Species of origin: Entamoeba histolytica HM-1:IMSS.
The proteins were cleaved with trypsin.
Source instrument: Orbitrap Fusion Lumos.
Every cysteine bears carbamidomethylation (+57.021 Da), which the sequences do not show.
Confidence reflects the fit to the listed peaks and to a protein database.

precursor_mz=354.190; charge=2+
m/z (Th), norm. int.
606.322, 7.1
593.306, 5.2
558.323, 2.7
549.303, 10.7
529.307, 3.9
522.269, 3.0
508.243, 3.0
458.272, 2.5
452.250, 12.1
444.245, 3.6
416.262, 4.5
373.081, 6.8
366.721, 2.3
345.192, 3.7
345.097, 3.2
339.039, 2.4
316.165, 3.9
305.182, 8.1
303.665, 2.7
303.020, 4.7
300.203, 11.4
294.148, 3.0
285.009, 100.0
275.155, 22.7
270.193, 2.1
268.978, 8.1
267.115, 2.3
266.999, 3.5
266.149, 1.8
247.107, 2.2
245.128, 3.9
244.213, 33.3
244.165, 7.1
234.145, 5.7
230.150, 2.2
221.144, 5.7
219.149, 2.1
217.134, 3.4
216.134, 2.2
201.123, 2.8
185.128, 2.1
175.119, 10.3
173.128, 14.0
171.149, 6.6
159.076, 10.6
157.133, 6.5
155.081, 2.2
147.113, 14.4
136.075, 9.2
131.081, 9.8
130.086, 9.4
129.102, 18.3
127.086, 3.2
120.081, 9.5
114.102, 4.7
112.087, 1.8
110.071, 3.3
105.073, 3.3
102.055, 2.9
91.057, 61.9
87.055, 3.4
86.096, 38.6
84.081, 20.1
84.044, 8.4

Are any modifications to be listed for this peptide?
No, nothing to report.

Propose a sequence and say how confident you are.
TGPFASK (confidence 0.99)

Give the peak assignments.
y1 147.113, y2 234.145, y3 305.182, y4 452.250, y5 549.303, y5(2+) 275.155, y6 606.322, y6(2+) 303.665, b2 159.076, y1-H2O 129.102, y1-NH3 130.086, y2-H2O 216.134, y5-H2O(2+) 266.149, a2 131.081, PFA internal 316.165, immonium K-NH3 84.081, immonium F 120.081

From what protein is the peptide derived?
60S ribosomal protein L14, putative (EHI_184470, C4M6S2), residues 17 to 23 (other genes whose proteins hold it: 2).

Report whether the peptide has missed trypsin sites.
No site was missed.

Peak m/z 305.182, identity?
The ion at m/z 305.182 is y3, corresponding to the last 3 residues (ASK), charge 1+.

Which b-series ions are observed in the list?
b2.